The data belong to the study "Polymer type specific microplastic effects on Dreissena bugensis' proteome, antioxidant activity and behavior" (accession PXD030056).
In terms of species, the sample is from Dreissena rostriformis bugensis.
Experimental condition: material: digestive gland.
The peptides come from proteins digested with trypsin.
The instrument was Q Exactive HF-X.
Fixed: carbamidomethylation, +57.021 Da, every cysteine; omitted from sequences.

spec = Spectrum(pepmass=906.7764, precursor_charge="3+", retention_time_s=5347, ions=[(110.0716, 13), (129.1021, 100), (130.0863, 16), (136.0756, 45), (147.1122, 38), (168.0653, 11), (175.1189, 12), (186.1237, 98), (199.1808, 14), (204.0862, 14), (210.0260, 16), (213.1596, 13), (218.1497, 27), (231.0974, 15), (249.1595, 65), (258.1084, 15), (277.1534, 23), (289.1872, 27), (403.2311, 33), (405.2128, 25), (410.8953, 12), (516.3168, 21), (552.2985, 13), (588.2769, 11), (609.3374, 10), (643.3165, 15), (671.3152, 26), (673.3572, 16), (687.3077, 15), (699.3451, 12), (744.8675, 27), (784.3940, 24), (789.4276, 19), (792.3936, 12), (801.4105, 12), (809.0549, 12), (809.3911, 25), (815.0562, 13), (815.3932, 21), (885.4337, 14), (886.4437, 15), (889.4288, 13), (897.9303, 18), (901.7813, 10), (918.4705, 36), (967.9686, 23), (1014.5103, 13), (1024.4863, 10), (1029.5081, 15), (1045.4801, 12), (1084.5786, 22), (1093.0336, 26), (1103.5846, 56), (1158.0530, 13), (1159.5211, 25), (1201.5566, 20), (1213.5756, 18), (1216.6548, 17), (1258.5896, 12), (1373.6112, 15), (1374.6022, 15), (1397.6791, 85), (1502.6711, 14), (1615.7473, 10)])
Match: none found
Neutral mass: 2717.307 Da